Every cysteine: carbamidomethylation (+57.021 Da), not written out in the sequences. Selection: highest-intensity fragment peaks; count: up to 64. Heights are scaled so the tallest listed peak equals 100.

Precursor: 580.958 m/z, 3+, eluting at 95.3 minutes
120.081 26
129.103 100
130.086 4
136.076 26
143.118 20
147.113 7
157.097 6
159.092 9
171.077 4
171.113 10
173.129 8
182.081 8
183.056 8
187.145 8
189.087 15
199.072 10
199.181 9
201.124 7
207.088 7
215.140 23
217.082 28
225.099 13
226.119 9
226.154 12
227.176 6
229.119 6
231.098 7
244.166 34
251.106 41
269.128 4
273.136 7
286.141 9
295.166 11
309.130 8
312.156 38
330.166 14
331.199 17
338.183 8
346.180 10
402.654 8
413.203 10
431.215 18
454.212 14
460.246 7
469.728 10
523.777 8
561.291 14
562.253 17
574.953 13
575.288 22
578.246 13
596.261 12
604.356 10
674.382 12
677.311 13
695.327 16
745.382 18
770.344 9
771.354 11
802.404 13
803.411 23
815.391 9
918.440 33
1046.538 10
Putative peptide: HNWGTVKDELTESPK, 99%
Mods: none
Formula: C76H117N21O26
Explained intensity: 47%
Cleavages seen: 12 of 14
Fragment matches: y1-H2O (129.103) | y1-NH3 (130.086) | y1 (147.113) | y3-H2O++ (157.097) | Imm-W (159.092) | y2-H2O (226.154) | y2 (244.166) | y3 (331.199) | int LTES (431.215) | y4 (460.246) | b8++ (469.728) | y9++ (523.777) | y5 (561.291) | prec-H2O+++ (574.953) | prec-NH3+++ (575.288) | b5-H2O (578.246) | b5 (596.261) | y6 (674.382) | b6-H2O (677.311) | b6 (695.327) | y13++ (745.382) | y14++ (802.404) | y7 (803.411) | y8 (918.440) | y9 (1046.538)

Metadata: The sample was prepared from Homo sapiens. The sample: material: glioblastoma cell line cells. The experiment used HCD for fragmentation.